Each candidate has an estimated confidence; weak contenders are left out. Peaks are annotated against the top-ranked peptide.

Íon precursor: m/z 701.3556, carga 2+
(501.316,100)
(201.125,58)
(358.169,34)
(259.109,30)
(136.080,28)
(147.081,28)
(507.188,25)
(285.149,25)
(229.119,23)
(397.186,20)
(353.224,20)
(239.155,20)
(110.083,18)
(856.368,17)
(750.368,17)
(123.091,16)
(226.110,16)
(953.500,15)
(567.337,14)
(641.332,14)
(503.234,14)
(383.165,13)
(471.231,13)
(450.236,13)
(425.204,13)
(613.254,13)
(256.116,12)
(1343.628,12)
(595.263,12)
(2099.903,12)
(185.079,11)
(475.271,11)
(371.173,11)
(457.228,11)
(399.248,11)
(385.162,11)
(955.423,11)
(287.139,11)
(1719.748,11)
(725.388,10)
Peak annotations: 147.081: y1, 201.125: a2, 229.119: b2, 358.169: b3, 471.231: b4, 641.332: y6-NH3, 953.500: b8-H2O
Likeliest peptide: DLELSWNLNGLQ, probability 90%
Modified residues: none; Calculated mass: 1400.6936 Da; Mass error: +2.2 ppm; Taxon: Homo sapiens

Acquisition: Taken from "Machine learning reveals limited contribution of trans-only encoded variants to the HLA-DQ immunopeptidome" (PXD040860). Biological source: Homo sapiens. No enzymatic digestion preceded the measurement of these peptides. Data acquired on TripleTOF 5600.